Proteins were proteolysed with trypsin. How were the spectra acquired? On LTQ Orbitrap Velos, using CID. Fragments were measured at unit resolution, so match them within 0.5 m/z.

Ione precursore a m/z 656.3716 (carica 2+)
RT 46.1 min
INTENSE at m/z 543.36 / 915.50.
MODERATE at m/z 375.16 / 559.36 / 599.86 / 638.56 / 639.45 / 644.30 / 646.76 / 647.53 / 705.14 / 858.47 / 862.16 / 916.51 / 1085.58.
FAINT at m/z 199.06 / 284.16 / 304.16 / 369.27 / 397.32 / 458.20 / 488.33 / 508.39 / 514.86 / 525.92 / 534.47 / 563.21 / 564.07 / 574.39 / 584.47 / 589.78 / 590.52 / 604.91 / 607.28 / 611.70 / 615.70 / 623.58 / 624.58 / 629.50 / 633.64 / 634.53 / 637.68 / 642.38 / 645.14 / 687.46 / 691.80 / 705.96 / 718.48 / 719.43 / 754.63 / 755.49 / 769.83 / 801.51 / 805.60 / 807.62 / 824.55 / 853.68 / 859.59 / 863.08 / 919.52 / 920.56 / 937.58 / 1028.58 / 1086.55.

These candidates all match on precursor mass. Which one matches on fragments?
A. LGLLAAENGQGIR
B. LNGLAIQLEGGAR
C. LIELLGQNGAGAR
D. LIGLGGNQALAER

The answer is D. Matched b and y ions: 8 for A, 2 for B, 4 for C and 18 for D.

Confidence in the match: 99%
Ion assignments:
915.50  y9
543.36  y11^2
1085.58  y11
858.47  y8
647.53  prec-18^2
375.16  y3
599.86  y12^2
916.51  y9 M+1
559.36  y5
369.27  a4
284.16  b3
488.33  y4
514.86  y10^2
801.51  y7
1086.55  y11 M+1
687.46  y6
937.58  b10
397.32  b4
304.16  y2
920.56  b10-17
1028.58  y10
824.55  b9
919.52  b10-18
859.59  y8 M+1